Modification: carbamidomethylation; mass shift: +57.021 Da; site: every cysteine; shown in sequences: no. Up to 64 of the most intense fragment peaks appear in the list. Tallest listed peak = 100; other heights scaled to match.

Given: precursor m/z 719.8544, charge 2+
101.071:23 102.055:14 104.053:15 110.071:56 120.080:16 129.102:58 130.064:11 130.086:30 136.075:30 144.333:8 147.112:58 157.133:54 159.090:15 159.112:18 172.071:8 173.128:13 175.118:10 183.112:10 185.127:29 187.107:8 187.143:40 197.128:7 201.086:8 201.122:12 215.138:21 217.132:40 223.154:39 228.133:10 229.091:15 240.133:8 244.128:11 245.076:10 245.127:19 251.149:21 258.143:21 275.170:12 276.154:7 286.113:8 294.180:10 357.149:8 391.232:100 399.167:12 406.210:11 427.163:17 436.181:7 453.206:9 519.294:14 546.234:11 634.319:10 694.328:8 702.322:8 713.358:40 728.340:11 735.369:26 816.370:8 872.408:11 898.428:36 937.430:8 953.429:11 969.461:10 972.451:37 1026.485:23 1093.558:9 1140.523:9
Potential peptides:
1) ALNNGAYTDLMQK: 0.99
Chemical formula: C61H99N17O21S
Precursor error: +1.4 ppm
Bonds covered: 11 of 12
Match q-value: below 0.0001
Protein's organism: Sparus aurata
Assigned peaks: 129.102 (y1-H2O), 147.112 (y1), 157.133 (a2), 898.428 (y7), 130.086 (y1-NH3), 136.075 (immonium Y), 185.127 (b2), 735.369 (y6), 101.071 (immonium Q), 1026.485 (y9), 258.143 (y2-NH3), 104.053 (immonium M), 519.294 (y4), 275.170 (y2), 406.210 (y3), 634.319 (y5), 969.461 (y8), 1140.523 (y10), 453.206 (b5-NH3), 286.113 (int(NNG)), 357.149 (int(NNGA))

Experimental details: This sample is of Sparus aurata origin. The sample: material: skin mucus; treatment: hypoxia. The proteins had been digested by trypsin. The instrument was Q Exactive.